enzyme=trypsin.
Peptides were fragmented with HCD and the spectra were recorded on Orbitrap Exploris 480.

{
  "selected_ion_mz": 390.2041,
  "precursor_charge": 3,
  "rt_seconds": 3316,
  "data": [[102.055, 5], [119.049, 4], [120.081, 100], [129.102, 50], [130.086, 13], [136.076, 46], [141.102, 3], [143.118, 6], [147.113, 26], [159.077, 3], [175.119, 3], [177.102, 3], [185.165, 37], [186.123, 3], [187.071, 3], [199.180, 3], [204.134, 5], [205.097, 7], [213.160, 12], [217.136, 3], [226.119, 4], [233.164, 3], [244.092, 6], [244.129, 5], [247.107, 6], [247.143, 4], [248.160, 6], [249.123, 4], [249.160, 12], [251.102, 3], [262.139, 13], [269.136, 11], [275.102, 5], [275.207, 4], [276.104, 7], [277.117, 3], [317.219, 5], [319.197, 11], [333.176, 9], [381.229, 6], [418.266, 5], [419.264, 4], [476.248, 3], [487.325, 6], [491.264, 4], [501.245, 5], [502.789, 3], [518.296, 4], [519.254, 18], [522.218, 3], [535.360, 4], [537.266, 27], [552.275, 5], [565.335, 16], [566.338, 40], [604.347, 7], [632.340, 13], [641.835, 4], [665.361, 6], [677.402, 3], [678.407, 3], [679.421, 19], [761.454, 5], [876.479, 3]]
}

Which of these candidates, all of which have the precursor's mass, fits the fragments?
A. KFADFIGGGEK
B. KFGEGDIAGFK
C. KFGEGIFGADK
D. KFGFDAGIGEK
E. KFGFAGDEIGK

Candidate C: KFGEGIFGADK.

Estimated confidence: very strong
Peak labels: imm F = 120.081 | y1-H2O = 129.102 | y5 = 537.266 | y1 = 147.113 | b5 = 519.254 | y2 = 262.139 | b6 = 632.340 | y1-NH3 = 130.086 | y5++ = 269.136 | y3 = 333.176 | a6 = 604.347 | int(GEG) = 244.092 | b5-H2O = 501.245 | y2-H2O = 244.129 | imm E = 102.055 | a5 = 491.264